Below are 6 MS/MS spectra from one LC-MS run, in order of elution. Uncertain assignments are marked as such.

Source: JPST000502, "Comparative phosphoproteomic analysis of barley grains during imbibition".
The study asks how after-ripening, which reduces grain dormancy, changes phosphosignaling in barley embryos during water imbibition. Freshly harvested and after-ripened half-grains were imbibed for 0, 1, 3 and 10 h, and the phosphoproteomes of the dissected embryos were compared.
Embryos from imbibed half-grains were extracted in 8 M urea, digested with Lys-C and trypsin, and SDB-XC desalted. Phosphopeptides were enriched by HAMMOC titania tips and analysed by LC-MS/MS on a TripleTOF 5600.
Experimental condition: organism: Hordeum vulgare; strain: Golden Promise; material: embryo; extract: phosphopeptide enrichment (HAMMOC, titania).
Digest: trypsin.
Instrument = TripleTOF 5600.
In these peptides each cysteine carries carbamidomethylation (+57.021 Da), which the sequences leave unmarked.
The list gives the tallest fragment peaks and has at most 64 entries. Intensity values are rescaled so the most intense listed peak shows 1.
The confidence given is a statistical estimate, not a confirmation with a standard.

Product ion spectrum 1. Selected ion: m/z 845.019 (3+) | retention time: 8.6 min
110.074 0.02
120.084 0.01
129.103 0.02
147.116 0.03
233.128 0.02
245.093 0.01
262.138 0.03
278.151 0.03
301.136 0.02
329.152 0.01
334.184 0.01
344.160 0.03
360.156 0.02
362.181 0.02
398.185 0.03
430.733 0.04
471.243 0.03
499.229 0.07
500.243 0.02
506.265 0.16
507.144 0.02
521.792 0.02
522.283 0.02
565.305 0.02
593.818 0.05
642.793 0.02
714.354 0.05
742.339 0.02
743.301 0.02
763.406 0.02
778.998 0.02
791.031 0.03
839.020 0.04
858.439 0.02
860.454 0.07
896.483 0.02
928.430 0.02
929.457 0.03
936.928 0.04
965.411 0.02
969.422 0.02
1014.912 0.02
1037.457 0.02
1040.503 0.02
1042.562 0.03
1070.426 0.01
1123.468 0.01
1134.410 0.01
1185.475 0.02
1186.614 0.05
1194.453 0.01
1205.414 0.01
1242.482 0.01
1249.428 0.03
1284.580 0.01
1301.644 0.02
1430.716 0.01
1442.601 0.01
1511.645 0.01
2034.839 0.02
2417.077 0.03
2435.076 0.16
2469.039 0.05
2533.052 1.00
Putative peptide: TPYHPM[Oxidation]M[Oxidation]DEDGSLS[Phospho]PTRPFDK
Probability: 90%
Next best: TPYHPM[Oxidation]M[Oxidation]DEDGS[Phospho]LSPTRPFDK, 5%
The site of the modification is ambiguous.
Neutral mass: 2532.035 Da
Order not shown by the fragments: T1-H4, P5-M6, M7-E9, G11-S14, T16-R17, P18-F19, D20-K21
Labelled peaks, taking the likeliest candidate:
- 262.138: y2
- 506.265: y4
- 763.406: y6
- 860.454: y7
- 430.733: y7++
- 1284.580: y11
- 642.793: y11++
- 2034.839: y17
- 499.229: b4
- 743.301: b6
- 1134.410: b9
- 1249.428: b10
- 1042.562: y9-H3PO4
- 521.792: y9-H3PO4++
- 565.305: y10-H3PO4++
- 1186.614: y11-H3PO4
- 593.818: y11-H3PO4++
- 1301.644: y12-H3PO4
- 1430.716: y13-H3PO4
- 1511.645: y13-NH3
- 1037.457: y18-H3PO4++
- 344.160: b3-H2O
- 965.411: b17-H3PO4++
- 1185.475: b20-NH3++
- 839.020: precursor-H2O+++
- 714.354: int(PTRPFD)
- 110.074: imm. H

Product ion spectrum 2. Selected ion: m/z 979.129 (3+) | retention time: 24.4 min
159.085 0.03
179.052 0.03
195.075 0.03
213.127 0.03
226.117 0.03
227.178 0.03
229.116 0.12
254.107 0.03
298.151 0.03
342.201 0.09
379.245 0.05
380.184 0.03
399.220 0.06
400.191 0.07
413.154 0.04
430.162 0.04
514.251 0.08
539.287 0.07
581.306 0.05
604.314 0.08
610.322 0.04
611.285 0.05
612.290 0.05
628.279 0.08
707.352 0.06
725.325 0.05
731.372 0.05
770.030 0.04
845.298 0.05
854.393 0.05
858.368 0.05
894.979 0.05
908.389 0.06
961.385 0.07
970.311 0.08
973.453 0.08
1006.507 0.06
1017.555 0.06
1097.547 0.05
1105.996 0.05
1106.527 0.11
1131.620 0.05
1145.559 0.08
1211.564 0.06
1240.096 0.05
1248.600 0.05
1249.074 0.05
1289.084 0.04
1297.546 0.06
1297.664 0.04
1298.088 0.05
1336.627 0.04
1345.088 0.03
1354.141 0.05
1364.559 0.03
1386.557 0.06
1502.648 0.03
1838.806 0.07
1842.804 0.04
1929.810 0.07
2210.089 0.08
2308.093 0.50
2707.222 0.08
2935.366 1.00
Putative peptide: DILGDNPPALNNNSTTS[Phospho]NPTSKPSSVSK
Probability: 30%
Next best: DILGDNPPALNNNS[Phospho]TTSNPTSKPSSVSK, 15%; DILGDNPPALNNNSTT[Phospho]SNPTSKPSSVSK, 15%; DILGDNPPALNNNST[Phospho]TSNPTSKPSSVSK, 10%
The site of the modification is ambiguous.
Neutral mass: 2934.365 Da
Labelled peaks, taking the likeliest candidate:
- 1017.555: y10
- 1131.620: y11
- 2308.093: y22
- 1211.564: y23++
- 2707.222: y26
- 1354.141: y26++
- 229.116: b2
- 342.201: b3
- 399.220: b4
- 514.251: b5
- 1006.507: b10
- 2210.089: y22-H3PO4
- 1145.559: y22-H2O++
- 1248.600: y25-H3PO4++
- 1289.084: y25-NH3++
- 973.453: precursor-NH3+++
- 2935.366: precursor

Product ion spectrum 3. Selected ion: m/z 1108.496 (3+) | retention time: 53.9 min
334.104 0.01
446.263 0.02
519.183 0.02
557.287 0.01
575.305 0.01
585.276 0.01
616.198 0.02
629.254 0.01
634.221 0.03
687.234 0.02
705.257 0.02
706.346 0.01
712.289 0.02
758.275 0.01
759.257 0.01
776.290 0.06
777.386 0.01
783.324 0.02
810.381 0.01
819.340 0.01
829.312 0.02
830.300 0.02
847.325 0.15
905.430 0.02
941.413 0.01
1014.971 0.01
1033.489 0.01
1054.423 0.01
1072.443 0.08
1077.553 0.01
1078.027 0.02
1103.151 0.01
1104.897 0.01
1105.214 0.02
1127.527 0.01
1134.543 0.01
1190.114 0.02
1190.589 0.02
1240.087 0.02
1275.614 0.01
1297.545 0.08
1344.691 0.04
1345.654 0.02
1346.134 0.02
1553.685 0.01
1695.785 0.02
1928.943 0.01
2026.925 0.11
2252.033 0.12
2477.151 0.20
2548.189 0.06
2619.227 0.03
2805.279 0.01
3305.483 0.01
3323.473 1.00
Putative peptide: AM[Oxidation]DGQDAAAPQPGAPPHPSS[Phospho]PLTQQAMELEGK
Probability: 80%
Next best: AM[Oxidation]DGQDAAAPQPGAPPHPS[Phospho]SPLTQQAMELEGK, 15%
The site of the modification is ambiguous.
Neutral mass: 3322.466 Da
Labelled peaks, taking the likeliest candidate:
- 446.263: y4
- 575.305: y5
- 706.346: y6
- 777.386: y7
- 905.430: y8
- 1033.489: y9
- 1134.543: y10
- 1344.691: y12
- 1695.785: y15
- 2026.925: y18
- 2252.033: y21
- 2477.151: y23
- 2548.189: y24
- 2619.227: y25
- 1345.654: y26++
- 2805.279: y27
- 334.104: b3
- 519.183: b5
- 634.221: b6
- 705.257: b7
- 776.290: b8
- 847.325: b9
- 1072.443: b11
- 1297.545: b14
- 557.287: y5-H2O
- 1928.943: y18-H3PO4
- 1077.553: y21-H3PO4++
- 1190.114: y23-H3PO4++
- 616.198: b6-H2O
- 687.234: b7-H2O
- 712.289: b8-CH4SO
- 758.275: b8-H2O
- 759.257: b8-NH3
- 783.324: b9-CH4SO
- 829.312: b9-H2O
- 830.300: b9-NH3
- 1054.423: b11-H2O
- 941.413: b20-H3PO4++
- 3323.473: precursor

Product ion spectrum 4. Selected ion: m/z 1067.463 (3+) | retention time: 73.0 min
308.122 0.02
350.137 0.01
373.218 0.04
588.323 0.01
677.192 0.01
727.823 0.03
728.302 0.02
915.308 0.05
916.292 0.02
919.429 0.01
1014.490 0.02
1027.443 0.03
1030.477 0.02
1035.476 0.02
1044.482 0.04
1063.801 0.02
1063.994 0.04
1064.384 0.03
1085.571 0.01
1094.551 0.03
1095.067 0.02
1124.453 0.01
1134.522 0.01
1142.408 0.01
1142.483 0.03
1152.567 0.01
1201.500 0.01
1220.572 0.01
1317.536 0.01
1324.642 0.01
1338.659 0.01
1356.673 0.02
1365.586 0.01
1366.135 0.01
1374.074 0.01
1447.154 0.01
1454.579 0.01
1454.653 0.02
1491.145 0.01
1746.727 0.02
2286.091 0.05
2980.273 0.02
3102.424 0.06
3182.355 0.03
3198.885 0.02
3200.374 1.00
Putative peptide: GYSFDDDDPFGTGPFKPSKPSTETSS[Phospho]PTR
Probability: 65%
Next best: GYSFDDDDPFGTGPFKPSKPSTET[Phospho]SSPTR, 10%; GYSFDDDDPFGTGPFKPSKPSTETS[Phospho]SPTR, 10%
The site of the modification is ambiguous.
Neutral mass: 3199.367 Da
Labelled peaks, taking the likeliest candidate:
- 373.218: y3
- 728.302: y6
- 1142.483: y10
- 1454.653: y13
- 727.823: y13++
- 2286.091: y21
- 1447.154: y26++
- 2980.273: y27
- 308.122: b3
- 915.308: b8
- 1746.727: b16
- 1044.482: y10-H3PO4
- 1124.453: y10-H2O
- 1356.673: y13-H3PO4
- 1094.551: y21-H3PO4++
- 1134.522: y21-H2O++
- 1365.586: b26-H3PO4++
- 1454.579: b27-NH3++
- 3200.374: precursor
- 350.137: int(SFD)

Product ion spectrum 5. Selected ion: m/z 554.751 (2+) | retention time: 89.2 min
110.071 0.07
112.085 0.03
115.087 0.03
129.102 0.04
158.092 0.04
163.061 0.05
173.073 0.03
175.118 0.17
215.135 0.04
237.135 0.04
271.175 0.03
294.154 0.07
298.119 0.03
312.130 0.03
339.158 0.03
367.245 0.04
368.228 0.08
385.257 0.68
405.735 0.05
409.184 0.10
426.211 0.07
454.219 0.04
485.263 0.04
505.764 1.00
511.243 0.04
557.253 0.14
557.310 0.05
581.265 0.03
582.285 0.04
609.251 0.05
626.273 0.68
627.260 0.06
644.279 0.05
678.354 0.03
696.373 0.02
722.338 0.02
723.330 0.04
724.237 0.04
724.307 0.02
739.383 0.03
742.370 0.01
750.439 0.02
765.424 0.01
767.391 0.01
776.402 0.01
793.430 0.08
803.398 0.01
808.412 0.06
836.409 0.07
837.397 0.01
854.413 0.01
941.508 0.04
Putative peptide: S[Phospho]MPRGDPLR
Probability: 99%
Next best: none
Neutral mass: 1107.487 Da
Order not shown by the fragments: P3-R4, G5-D6, P7-L8
Labelled peaks:
- 175.118: y1
- 385.257: y3
- 557.310: y5
- 405.735: y7++
- 941.508: y8
- 724.237: b6
- 158.092: y1-NH3
- 271.175: y2-NH3
- 367.245: y3-H2O
- 368.228: y3-NH3
- 696.373: y6-NH3
- 793.430: y7-NH3
- 298.119: b3-H3PO4
- 454.219: b4-H3PO4
- 511.243: b5-H3PO4
- 626.273: b6-H3PO4
- 723.330: b7-H3PO4
- 836.409: b8-H3PO4
- 505.764: precursor-H3PO4++
- 426.211: int(PRGD)

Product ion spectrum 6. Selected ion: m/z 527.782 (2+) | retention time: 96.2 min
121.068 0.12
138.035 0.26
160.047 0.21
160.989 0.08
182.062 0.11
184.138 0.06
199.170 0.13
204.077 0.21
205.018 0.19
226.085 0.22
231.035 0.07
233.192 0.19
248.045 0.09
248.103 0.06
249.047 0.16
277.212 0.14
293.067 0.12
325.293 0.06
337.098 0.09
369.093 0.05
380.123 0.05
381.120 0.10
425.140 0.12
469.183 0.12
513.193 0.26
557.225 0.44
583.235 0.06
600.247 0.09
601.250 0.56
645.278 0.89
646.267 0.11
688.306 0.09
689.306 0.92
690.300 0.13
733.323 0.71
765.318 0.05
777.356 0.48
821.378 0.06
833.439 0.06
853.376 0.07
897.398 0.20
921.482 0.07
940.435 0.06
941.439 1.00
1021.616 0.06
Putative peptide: no reliable match
Neutral mass: 1053.549 Da